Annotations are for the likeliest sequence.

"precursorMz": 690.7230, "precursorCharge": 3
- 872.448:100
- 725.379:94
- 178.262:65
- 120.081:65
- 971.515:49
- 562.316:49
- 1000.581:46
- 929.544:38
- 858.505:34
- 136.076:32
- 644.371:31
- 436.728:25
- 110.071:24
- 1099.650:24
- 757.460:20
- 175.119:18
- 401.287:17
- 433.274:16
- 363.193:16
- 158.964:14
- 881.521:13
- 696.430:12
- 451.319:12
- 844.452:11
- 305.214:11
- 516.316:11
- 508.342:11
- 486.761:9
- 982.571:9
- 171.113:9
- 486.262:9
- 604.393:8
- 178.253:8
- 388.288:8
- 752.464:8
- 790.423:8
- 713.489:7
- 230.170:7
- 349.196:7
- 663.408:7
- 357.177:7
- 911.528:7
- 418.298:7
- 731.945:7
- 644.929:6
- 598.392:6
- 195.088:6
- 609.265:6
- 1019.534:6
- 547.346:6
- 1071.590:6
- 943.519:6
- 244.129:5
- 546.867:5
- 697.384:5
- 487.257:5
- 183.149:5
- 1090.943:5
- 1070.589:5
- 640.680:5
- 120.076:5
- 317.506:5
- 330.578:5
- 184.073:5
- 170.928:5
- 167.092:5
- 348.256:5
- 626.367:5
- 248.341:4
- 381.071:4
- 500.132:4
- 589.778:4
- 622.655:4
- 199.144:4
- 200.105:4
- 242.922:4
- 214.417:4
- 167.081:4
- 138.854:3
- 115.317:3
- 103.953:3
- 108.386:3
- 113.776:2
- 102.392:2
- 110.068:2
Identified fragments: 175.119 y1, 401.287 y3, 516.316 y4, 644.371 y5, 757.460 y6, 858.505 y7, 929.544 y8, 1000.581 y9, 1099.650 y10, 433.274 b1, 562.316 b2, 725.379 b3, 872.448 b4, 971.515 b5, 1070.589 b6, 626.367 y5-H2O, 911.528 y8-H2O, 982.571 y9-H2O, 697.384 a3, 844.452 a4, 943.519 a5, 171.113 int(VA), 199.144 int(VV), 244.129 int(AAT), 357.177 int(LQD), 120.081 imm(F), 136.076 imm(Y), 305.214 intact tag, 1071.590 b6 isotope
Suggested sequence: [TMTpro]-QEYFVVAATLQDIIR
Estimated probability: 99%
PTMs: a TMTpro tag on the N-terminus
Calculated monoisotopic mass: 2069.1482 Da
Share of listed intensity explained: 62%
Backbone bonds with an ion: 13 of 14
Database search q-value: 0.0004
Measured neutral mass: 2069.147 Da

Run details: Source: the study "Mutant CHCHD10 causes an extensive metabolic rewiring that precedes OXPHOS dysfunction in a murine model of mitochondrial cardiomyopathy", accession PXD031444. The sample was sourced from Mus musculus. Recorded for this sample: material: heart. Proteins were digested with trypsin. Spectra from Orbitrap Fusion Lumos, fragmentation method HCD.